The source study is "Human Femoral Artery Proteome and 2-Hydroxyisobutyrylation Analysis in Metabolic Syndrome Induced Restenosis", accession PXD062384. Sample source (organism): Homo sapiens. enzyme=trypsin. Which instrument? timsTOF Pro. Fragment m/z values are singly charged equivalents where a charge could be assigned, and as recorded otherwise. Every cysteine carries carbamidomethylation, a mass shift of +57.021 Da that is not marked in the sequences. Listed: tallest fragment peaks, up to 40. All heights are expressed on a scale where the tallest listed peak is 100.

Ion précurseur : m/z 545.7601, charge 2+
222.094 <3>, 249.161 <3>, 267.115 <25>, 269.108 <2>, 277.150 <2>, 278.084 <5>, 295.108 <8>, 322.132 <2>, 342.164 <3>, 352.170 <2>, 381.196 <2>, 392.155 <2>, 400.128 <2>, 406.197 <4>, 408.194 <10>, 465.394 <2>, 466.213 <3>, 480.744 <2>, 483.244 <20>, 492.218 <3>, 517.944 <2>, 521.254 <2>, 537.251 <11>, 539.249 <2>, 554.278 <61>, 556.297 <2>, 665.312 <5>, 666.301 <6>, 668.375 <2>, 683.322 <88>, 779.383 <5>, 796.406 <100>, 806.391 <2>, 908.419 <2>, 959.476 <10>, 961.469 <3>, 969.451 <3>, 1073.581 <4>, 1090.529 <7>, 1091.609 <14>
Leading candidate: MYIEAGNHR (prob. 99%)
Formula: C46H71N15O14S
Precursor error: +2.8 ppm
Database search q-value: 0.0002
Peak annotations: 483.24 y4 | 554.28 y5 | 683.32 y6 | 342.16 y6++ | 796.41 y7 | 959.48 y8 | 295.11 b2 | 408.19 b3 | 466.21 y4-NH3 | 665.31 y6-H2O | 666.30 y6-NH3 | 779.38 y7-NH3 | 267.12 a2 | 537.25 precursor-NH3++ | 406.20 int YIE